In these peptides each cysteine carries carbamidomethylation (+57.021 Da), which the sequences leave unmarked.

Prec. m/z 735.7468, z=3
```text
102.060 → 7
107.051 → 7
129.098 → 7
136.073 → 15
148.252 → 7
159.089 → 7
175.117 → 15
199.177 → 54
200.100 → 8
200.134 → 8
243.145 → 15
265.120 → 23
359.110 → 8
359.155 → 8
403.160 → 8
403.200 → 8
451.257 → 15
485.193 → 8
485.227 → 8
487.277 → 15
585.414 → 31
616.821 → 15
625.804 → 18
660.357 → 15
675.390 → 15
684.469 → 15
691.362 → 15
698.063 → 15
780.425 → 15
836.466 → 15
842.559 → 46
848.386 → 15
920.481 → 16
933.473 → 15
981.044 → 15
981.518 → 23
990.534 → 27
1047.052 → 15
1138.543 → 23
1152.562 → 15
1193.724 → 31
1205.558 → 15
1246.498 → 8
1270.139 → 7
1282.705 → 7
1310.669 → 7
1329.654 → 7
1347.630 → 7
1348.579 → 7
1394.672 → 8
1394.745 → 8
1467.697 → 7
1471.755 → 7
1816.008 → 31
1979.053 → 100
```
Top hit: ILYSDEYKHTIGTVLALLR, fairly confident, 90%
Mods: none | Molecular formula: C102H165N25O29 | Calculated mass: 2204.2205 Da | Precursor error: -0.9 ppm | Intensity explained: 46% | Observed mass: 2204.219 Da
Annotated peaks: 136.073 is Y immonium, 175.117 is y1, 199.177 is a2, 585.414 is y5, 625.804 is b10^2, 660.357 is y17^3, 684.469 is y6, 842.559 is y8, 981.044 is y17-H2O^2, 981.518 is y17-NH3^2, 1193.724 is y11, 1816.008 is y16, 1979.053 is y17

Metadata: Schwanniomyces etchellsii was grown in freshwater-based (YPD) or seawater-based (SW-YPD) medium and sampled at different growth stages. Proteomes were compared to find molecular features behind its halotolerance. The digesting enzyme was trypsin. The mass spectrometer was TripleTOF 6600+.